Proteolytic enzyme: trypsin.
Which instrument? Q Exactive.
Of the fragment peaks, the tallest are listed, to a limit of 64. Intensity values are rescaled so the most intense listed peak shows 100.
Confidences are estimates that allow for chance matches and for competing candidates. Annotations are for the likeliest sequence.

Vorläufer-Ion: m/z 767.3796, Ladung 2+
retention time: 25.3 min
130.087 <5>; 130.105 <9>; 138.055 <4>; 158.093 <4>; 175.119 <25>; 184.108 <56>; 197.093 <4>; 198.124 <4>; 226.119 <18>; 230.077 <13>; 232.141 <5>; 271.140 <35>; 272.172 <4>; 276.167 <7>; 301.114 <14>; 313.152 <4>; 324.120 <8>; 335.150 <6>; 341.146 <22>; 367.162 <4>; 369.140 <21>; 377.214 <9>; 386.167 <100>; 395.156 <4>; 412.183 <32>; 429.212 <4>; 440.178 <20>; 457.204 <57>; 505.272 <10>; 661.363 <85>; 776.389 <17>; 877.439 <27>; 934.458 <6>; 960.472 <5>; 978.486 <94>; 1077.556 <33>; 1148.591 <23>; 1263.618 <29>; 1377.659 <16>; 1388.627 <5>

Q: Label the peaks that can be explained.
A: 175.119 is y1 +R, 276.167 is y2 +T, 377.214 is y3 +T, 505.272 is y4 +Q, 661.363 is y6 +GV, 776.389 is y7 +D, 877.439 is y8 +T, 978.486 is y9 +T, 1077.556 is y10 +V, 1148.591 is y11 +A, 1263.618 is y12 +D, 1377.659 is y13 +N, 271.140 is b2 +(cam)-VN, 386.167 is b3 +D, 457.204 is b4 +A, 158.093 is y1-NH3, 960.472 is y9-H2O, 369.140 is b3-NH3, 440.178 is b4-NH3, 429.212 is a4, 230.077 is ND internal, 301.114 is NDA internal

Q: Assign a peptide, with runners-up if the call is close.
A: (cam)-VNDAVTTDGVQTTR
Conf.: highly likely, 85%
Other possibilities: -

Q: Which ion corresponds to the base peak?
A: m/z 386.167 is assigned as b3, that is, the first 3 residues (VND), charge 1+.

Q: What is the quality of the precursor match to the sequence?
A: Calculated m/z: 767.3788; error: +1.0 ppm.

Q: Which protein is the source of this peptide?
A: Immmunoglobulin lambda light chain variable region (IGL, A0A0A1E6N5), residues 175 to 188; it is shared, with other genes numbering 5.